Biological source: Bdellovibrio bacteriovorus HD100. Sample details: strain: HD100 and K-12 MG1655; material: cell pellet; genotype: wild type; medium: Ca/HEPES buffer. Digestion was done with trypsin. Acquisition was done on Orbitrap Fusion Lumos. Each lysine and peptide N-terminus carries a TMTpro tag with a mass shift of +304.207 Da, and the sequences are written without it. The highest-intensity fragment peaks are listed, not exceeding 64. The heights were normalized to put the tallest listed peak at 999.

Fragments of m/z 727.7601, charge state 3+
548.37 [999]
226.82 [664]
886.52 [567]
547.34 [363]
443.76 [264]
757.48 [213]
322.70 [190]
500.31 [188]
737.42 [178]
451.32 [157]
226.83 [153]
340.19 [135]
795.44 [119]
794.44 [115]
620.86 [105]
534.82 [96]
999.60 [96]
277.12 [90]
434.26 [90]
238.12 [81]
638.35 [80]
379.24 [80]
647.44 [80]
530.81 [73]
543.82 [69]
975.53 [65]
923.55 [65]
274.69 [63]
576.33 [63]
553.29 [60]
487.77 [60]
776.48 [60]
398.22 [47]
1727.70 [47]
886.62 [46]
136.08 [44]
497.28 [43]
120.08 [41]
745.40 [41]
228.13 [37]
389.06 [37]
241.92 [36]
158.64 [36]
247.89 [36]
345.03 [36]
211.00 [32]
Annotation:
  548.37 y2
  886.52 b5
  547.34 b2
  757.48 b4
  451.32 y1
  340.19 int PIE
  999.60 b6
  277.12 int FE
  434.26 b1
  647.44 y3
  923.55 y5
  274.69 y2++
  776.48 y4
  120.08 imm F
Putative peptide: EIPIEISTAFEVPK
P(correct): 0.99
Next best: none found
PTMs: only the fixed ones
Elemental formula: C89[13C]14H167N17[15N]4O29
Calculated monoisotopic mass: 2180.2590 Da
Precursor mass error: -0.2 ppm
Source protein: DUF2802 domain-containing protein (Bd0627, Q6MQ57)
Taxon: Bdellovibrio bacteriovorus
Order not fixed by the main ion series: P3-I4, S7-A9